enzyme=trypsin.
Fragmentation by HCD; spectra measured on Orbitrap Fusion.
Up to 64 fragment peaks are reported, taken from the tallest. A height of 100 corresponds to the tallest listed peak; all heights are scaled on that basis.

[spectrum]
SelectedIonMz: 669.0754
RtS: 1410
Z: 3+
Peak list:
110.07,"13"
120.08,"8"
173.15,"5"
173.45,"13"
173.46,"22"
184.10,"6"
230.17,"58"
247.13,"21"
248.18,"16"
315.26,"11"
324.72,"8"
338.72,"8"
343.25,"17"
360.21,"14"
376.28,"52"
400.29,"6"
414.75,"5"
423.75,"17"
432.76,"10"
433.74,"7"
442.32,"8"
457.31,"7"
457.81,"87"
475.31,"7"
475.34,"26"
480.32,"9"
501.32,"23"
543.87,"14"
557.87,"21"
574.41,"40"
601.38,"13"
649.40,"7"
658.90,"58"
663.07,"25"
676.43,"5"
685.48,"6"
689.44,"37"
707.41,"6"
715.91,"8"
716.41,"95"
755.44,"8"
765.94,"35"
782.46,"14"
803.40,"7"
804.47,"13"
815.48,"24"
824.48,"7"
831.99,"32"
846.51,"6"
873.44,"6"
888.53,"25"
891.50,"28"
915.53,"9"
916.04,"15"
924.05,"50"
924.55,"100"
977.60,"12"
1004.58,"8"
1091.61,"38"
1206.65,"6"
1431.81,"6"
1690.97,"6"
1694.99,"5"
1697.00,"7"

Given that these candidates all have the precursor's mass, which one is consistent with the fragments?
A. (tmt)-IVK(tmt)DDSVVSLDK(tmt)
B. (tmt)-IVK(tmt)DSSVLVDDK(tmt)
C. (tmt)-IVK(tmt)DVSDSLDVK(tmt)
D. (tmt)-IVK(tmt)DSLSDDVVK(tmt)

The answer is D.

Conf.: confident
Fragment ions: cleaved tag (230.17) | a1 (315.26) | b1 (343.25) | y1 (376.28) | b3^2 (400.29) | b2 (442.32) | b4^2 (457.81) | y2 (475.34) | b5^2 (501.32) | b6^2 (557.87) | y3 (574.41) | b7^2 (601.38) | b8^2 (658.90) | parent-H2O^3 (663.07) | y4 (689.44) | b9-H2O^2 (707.41) | b9^2 (716.41) | b10^2 (765.94) | y10^2 (782.46) | y5 (804.47) | b11^2 (815.48) | y11^2 (831.99) | y6 (891.50) | y7 (1004.58) | y8 (1091.61) | y9 (1206.65) | b9 (1431.81)